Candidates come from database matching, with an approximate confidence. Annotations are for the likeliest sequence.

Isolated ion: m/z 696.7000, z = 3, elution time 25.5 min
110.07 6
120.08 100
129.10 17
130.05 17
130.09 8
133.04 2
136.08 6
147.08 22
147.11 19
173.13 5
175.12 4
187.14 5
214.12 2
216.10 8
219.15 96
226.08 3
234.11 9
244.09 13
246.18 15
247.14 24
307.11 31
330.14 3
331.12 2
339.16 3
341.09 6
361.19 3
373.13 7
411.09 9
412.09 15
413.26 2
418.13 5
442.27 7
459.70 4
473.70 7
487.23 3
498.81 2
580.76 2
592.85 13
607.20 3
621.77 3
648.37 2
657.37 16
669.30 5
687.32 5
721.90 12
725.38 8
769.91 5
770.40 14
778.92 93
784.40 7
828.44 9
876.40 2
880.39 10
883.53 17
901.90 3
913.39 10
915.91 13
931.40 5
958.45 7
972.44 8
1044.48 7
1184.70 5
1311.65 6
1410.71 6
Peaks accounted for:
- y1 +K, 147.11
- y2 +V, 246.18
- y3++ +V, 173.13
- y8, 883.53
- y8++, 442.27
- y9++ +I, 498.81
- y11 +ST, 1184.70
- y11++, 592.85
- y12++ +E, 657.37
- y13++ +E, 721.90
- y14++ +N, 778.92
- y15++ +V, 828.44
- y1-H2O, 129.10
- y1-NH3, 130.09
- y12-H2O++, 648.37
- y14-H2O++, 769.91
- y14-NH3++, 770.40
- internal-VN, 214.12
- internal-NE-CO, 216.10
- internal-FV-CO, 219.15
- internal-NE-H2O, 226.08
- internal-NE, 244.09
- internal-FV, 247.14
- internal-FVN, 361.19
- internal-NEE, 373.13
- F immonium, 120.08
Candidates:
1. (carb)-Q(deam)LFVNEESTIPRSPTVVK - 0.65
2. (carb)-QLFVNEESTIPRSPTVVK isolated at M+1 - 0.20
Either deamidation, or the instrument picked a heavier isotope.
From protein: Polymeric immunoglobulin receptor (PIGR, P01833)

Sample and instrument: In terms of species, the sample is from Homo sapiens. Sample details: material: urine; clinical group: healthy; extract: protein fraction (ultrafiltration retentate, digested); fraction: fraction 6; method: LC-MS/MS, Q Exactive. Dissociation method: HCD.